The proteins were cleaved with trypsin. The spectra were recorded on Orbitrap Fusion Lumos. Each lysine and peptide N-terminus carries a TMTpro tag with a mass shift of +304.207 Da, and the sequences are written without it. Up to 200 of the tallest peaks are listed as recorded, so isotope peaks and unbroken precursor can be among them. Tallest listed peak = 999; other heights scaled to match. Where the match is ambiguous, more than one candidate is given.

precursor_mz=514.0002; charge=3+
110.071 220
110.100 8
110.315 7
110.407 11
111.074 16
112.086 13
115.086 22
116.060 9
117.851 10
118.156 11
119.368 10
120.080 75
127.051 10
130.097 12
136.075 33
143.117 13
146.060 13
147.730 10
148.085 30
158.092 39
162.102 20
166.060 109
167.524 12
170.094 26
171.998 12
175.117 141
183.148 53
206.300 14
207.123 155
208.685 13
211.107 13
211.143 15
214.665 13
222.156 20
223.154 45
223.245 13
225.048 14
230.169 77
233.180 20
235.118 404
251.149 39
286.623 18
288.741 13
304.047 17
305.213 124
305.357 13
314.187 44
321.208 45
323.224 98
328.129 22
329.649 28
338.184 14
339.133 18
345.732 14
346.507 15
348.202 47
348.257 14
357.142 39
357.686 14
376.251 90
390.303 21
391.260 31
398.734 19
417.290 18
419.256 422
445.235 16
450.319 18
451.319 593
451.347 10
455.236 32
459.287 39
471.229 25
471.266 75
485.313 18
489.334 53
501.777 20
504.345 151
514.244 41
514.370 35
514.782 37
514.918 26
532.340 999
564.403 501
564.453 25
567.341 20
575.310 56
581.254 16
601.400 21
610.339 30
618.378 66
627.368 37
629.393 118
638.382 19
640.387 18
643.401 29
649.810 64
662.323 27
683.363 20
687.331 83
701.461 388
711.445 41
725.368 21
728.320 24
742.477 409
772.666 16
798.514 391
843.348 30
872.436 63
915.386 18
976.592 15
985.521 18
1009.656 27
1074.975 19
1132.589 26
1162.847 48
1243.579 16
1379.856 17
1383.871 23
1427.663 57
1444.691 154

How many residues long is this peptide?
Its length is 8 residues.

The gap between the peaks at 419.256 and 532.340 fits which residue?
Delta = 113.084; match: leucine or isoleucine (L/I) (residue mass 113.084).

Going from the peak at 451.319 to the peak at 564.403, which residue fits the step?
The distance between the peaks is 113.084, which fits the residue mass of leucine or isoleucine (L/I), 113.084.

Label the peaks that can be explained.
451.319 [y1 +K], 564.403 [y2 +I], 701.461 [y3 +H], 798.514 [y4 +P], 419.256 [b1 +N], 532.340 [b2 +I], 629.393 [b3 +P], 742.477 [b4 +I], 976.592 [b6 +PH], 391.260 [a1], 504.345 [a2], 601.400 [a3], 183.148 [internal-IP-CO], 207.123 [internal-PH-CO], 211.143 [internal-IP], 223.154 [internal-HI-CO], 235.118 [internal-PH], 251.149 [internal-HI], 348.202 [internal-IPH], 110.071 [immonium H], 305.213 [tag ion]

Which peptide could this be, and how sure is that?
NIPIPHIK
Probability: 0.99
Alternative assignments: -